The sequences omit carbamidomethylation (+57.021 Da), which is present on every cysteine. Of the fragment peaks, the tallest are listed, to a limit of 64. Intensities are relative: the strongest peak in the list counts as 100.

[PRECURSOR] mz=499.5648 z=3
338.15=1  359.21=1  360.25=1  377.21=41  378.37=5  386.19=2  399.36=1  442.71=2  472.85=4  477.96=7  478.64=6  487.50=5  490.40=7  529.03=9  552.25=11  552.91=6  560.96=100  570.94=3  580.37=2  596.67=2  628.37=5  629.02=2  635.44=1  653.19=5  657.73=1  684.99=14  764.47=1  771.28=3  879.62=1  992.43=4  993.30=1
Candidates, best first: {"RAEEGPNASSGFM[Oxidation]K": "doubtful", "EVDEQMFNIQDK selected as M+1": "doubtful"}
More than one peptide fits the precursor and some of the fragments.
Fragment annotation, assuming the first:
  377.21 b7(2+)
  477.96 y9(2+)
  529.03 b11(2+)
  570.94 y11(2+)

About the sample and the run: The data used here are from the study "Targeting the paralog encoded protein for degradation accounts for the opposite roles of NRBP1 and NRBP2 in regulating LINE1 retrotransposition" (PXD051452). The biological source of the sample is Homo sapiens. Recorded for this sample: strain: MCF-7; material: cells; extract: immunoprecipitate, in-gel trypsin digest. The protein sample was treated with trypsin for digestion. Fragment masses are of low resolution, good to about 0.5 m/z.